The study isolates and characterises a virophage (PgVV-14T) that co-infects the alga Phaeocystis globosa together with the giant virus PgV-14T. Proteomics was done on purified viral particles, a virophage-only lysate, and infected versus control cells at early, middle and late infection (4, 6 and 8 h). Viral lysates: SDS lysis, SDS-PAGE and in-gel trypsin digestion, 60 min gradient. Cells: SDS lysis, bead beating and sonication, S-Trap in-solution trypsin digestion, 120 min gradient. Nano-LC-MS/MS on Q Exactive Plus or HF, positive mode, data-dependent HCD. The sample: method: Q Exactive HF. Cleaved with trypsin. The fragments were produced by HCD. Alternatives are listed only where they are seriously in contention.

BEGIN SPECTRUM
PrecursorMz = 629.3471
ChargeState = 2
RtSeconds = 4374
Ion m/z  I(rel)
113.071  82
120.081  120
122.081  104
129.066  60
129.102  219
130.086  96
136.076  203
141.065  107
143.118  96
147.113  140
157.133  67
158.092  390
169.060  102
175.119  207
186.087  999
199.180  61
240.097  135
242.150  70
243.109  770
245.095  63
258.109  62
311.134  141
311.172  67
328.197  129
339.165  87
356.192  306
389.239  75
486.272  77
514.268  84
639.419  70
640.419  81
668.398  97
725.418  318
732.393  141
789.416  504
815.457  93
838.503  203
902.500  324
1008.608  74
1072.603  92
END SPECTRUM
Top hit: NAGLLGPM[Oxidation]VLEK (confidence 90%); or NAGLLGP[Oxidation]MVLEK (confidence 5%)
The site of the modification is ambiguous.
Elemental formula: C55H96N14O17S
Theoretical neutral mass: 1256.6799 Da
Bonds covered: 7 of 11
Neutral mass: 1256.680 Da
Assigned peaks, assuming the first:
- 129.07: internal AG
- 129.10: y1-H2O
- 130.09: y1-NH3
- 147.11: y1
- 158.09: a2
- 169.06: b2-NH3
- 186.09: b2
- 242.15: internal AGL
- 243.11: b3
- 245.10: internal PM[Oxidation]
- 328.20: a4
- 339.17: b4-NH3
- 356.19: b4
- 389.24: y3
- 668.40: y6-CH4SO
- 725.42: y7-CH4SO
- 732.39: y6
- 789.42: y7
- 838.50: y8-CH4SO
- 902.50: y8
- 1008.61: y10-CH4SO
- 1072.60: y10